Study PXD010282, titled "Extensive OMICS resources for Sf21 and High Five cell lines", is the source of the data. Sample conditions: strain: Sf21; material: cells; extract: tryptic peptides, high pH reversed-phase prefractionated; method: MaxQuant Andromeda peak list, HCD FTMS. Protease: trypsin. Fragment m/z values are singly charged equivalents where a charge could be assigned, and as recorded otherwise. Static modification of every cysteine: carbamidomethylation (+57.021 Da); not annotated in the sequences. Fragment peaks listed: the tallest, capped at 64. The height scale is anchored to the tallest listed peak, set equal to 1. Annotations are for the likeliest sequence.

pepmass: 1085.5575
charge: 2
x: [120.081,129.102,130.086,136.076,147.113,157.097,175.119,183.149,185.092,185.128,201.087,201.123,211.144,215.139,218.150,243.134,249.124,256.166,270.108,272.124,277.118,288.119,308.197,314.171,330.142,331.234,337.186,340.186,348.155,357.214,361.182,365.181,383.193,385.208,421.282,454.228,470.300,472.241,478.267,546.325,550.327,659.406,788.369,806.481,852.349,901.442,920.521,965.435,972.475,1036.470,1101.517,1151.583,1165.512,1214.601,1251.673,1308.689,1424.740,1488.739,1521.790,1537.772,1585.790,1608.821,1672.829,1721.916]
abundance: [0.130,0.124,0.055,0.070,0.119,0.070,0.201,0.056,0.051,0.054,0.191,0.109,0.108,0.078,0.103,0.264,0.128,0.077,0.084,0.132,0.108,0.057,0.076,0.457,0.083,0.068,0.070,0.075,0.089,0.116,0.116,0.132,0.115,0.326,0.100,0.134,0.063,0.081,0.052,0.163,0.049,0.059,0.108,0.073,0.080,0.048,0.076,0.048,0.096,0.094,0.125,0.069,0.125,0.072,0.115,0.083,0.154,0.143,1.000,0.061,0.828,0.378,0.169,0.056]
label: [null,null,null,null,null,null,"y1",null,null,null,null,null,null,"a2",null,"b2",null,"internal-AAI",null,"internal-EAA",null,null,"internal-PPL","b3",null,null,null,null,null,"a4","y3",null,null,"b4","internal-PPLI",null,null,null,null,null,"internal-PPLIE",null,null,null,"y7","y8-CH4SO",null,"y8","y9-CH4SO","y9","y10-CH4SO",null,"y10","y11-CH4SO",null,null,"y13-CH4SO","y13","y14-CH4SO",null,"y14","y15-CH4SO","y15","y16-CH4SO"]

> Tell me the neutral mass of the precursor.
Take the m/z, subtract 1.00728, multiply what remains by 2, and you get 2169.100 Da.

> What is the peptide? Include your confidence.
LEAAISPPLIEALTQM(+15.99)DADR
P(correct): 0.99
Next best: n/a